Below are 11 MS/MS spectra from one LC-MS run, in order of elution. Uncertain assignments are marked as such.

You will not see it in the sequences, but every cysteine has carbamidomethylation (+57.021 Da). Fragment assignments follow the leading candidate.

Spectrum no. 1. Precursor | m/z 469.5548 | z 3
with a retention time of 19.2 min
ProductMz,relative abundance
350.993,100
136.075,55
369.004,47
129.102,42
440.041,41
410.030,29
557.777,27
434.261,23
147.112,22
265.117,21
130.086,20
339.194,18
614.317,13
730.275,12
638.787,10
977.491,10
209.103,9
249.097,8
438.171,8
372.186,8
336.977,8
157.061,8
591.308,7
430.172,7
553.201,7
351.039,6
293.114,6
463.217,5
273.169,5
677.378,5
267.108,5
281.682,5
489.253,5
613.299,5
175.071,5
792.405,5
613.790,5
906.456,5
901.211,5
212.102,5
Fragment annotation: 129.102 is y1-H2O, 130.086 is y1-NH3, 136.075 is Imm-Y, 147.112 is y1, 157.061 is internal SS-H2O, 175.071 is internal SS, 209.103 is internal HA, 249.097 is internal EH-H2O, 265.117 is a2, 267.108 is internal EH, 273.169 is y5-NH3++, 281.682 is y5++, 293.114 is b2, 339.194 is y6++, 372.186 is y10+++, 430.172 is b3, 434.261 is y4, 438.171 is internal HAND, 489.253 is y9++, 557.777 is y10++, 613.299 is y11-H2O++, 613.790 is y11-NH3++, 677.378 is y6, 730.275 is b6, 792.405 is y7, 906.456 is y8, 977.491 is y9
First choice: YEHANDDKSSLK, probability 99%
Formula: C59H91N17O23 | Share of listed intensity explained: 56% | Cleavages seen: 8 of 11 | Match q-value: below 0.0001 | From protein: Pyridoxal-dependent decarboxylase domain-containing protein 1 (PDXDC1, Q6P996) | Position in protein: 525-536

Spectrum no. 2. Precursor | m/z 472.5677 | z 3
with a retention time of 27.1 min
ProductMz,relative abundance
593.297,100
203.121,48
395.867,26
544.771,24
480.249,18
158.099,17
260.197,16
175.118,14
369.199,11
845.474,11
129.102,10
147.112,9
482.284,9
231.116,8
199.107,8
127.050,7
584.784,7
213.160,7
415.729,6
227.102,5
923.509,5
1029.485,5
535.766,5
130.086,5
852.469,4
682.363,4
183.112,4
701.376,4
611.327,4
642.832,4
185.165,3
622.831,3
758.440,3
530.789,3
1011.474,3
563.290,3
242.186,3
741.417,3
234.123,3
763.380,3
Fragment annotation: -
First choice: unidentified

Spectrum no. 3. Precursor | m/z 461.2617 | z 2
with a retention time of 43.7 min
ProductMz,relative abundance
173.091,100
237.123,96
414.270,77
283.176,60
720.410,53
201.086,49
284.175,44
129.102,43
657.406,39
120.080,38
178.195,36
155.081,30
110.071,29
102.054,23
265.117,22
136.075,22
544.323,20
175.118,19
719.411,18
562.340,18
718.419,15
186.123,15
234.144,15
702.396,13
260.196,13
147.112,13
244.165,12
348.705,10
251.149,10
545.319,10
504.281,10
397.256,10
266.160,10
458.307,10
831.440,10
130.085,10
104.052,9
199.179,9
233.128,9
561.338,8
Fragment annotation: 110.071 is Imm-H, 120.080 is Imm-F, 129.102 is y1-H2O, 130.085 is y1-NH3, 136.075 is Imm-Y, 147.112 is y1, 237.123 is a2, 265.117 is b2, 266.160 is y2-H2O, 284.175 is y2, 397.256 is y3, 544.323 is y4, 657.406 is y5
First choice: TYLFLHK, probability 99%
Formula: C46H68N10O10 | Share of listed intensity explained: 37% | Cleavages seen: 5 of 6 | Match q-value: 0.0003 | From protein: Lysosomal cobalamin transport escort protein LMBD1 (LMBRD1, Q9NUN5) | Position in protein: 480-486

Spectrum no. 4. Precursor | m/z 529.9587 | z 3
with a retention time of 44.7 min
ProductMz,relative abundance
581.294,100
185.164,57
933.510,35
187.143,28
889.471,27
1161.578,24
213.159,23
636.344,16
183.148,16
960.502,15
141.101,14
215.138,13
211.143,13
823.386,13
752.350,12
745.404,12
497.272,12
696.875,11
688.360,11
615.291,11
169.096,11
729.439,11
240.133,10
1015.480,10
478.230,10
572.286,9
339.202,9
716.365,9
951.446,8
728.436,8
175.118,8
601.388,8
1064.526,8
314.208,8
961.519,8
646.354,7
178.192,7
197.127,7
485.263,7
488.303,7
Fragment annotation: 183.148 is internal LP-CO, 185.164 is a2, 187.143 is internal LT-CO, 197.127 is internal LT-H2O, 211.143 is internal LP, 213.159 is b2, 215.138 is internal LT, 314.208 is b3, 339.202 is internal PLQ, 478.230 is y4, 572.286 is y10-H2O++, 581.294 is y10++, 615.291 is y5, 688.360 is y12++, 752.350 is y6, 823.386 is y7, 951.446 is y8, 1064.526 is y9, 1161.578 is y10
First choice: VLTLPLQAHHAMEK, probability 99%
Formula: C71H118N20O19S | Share of listed intensity explained: 60% | Cleavages seen: 9 of 13 | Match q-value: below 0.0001 | From protein: Adiponectin receptor protein 1 (ADIPOR1, Q96A54) | Position in protein: 66-79

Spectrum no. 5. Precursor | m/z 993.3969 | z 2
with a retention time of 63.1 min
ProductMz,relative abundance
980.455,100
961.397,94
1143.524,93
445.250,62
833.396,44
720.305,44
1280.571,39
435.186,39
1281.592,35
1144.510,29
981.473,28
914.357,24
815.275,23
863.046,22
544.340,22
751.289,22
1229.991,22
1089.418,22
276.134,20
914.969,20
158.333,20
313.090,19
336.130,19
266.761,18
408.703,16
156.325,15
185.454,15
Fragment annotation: 445.250 is y4, 720.305 is y6, 833.396 is y7, 961.397 is parent-CH4SO++, 980.455 is y8, 1143.524 is y9, 1280.571 is y10
First choice: [Gln->pyro-Glu]-QM[Oxidation]GTECHYFICDVGNR, probability 90%
Formula: C82H120N24O28S3 | Share of listed intensity explained: 51% | Cleavages seen: 6 of 15 | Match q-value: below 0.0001 | From protein: Short-chain dehydrogenase/reductase 3 (DHRS3, O75911) | Position in protein: 85-100

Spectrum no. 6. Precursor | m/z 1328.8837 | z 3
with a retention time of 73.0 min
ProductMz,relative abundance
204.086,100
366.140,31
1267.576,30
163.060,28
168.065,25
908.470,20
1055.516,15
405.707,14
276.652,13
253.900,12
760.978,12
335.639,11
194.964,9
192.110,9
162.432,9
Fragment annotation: -
First choice: no confident match

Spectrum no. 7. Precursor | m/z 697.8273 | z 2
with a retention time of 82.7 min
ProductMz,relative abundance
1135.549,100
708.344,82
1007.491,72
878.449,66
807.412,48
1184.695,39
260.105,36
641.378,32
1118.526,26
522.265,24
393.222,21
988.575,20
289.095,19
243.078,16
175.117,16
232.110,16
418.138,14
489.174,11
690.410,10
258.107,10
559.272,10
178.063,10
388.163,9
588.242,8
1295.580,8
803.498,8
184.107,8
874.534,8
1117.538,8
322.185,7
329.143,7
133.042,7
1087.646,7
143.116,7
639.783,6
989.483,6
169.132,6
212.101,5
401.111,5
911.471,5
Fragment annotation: 133.042 is Imm-C(cam), 175.117 is y1, 232.110 is a2, 258.107 is internal QE, 260.105 is b2, 289.095 is internal CQ, 322.185 is y2, 329.143 is internal QEA, 388.163 is b3, 393.222 is y3, 418.138 is internal CQE, 489.174 is internal CQEA, 522.265 is y4, 559.272 is y9-H2O++, 588.242 is b5, 639.783 is y10-NH3++, 708.344 is y5, 807.412 is y6, 878.449 is y7, 989.483 is y8-H2O, 1007.491 is y8, 1117.538 is y9-H2O, 1118.526 is y9-NH3, 1135.549 is y9, 1295.580 is y10
First choice: VCQEAVWEAFR, probability 99%
Formula: C62H91N17O18S | Share of listed intensity explained: 77% | Cleavages seen: 10 of 10 | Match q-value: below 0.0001 | From protein: Interphotoreceptor matrix proteoglycan 2 (IMPG2, Q9BZV3) | Position in protein: 112-122
Apparently also in the isolation window: NPPVNAISTTLLR [z=2] - 212.101 is b2, 690.410 is y6, 803.498 is y7, 874.534 is y8, 988.575 is y9, 1087.646 is y10, 1184.695 is y11

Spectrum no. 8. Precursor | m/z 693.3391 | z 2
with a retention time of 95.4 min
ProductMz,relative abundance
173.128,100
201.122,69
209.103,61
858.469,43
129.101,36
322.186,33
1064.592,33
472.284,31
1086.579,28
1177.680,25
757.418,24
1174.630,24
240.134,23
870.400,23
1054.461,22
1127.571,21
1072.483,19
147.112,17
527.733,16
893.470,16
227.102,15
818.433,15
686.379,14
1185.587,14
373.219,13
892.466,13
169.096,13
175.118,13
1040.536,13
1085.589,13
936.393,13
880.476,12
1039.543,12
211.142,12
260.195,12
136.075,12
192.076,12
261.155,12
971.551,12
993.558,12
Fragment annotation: -
First choice: unknown

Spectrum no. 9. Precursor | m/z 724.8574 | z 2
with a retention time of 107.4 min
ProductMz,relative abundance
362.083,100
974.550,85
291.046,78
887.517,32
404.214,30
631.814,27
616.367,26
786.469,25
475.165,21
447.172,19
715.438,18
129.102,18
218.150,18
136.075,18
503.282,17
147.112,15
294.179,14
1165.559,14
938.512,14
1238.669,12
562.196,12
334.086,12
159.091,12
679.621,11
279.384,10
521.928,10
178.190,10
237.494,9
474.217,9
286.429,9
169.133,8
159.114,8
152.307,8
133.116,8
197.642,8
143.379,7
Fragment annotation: -
First choice: unidentified

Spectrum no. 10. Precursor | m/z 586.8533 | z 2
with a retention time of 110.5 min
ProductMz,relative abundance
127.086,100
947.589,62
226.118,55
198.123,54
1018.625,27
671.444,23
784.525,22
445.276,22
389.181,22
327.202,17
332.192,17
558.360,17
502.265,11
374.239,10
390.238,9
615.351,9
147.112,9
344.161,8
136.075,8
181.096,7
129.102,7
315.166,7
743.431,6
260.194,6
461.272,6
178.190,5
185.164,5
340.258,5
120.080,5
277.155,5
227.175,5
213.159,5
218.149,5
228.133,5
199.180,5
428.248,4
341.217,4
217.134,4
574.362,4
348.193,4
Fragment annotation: -
First choice: unidentified

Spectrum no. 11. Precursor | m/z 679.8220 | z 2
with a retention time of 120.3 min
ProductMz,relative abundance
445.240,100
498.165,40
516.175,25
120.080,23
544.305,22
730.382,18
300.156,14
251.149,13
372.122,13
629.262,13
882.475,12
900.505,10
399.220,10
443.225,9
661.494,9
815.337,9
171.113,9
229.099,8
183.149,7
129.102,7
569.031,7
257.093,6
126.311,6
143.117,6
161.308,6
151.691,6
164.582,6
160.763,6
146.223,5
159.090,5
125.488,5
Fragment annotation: -
First choice: unidentified

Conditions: Sample species: Homo sapiens. The sample: material: retinal pigment epithelium, organelle-enriched fraction; clinical group: early AMD (Minnesota Grading System stage 2). Enzyme used for proteolysis: trypsin. Spectra were acquired on Orbitrap Fusion Lumos.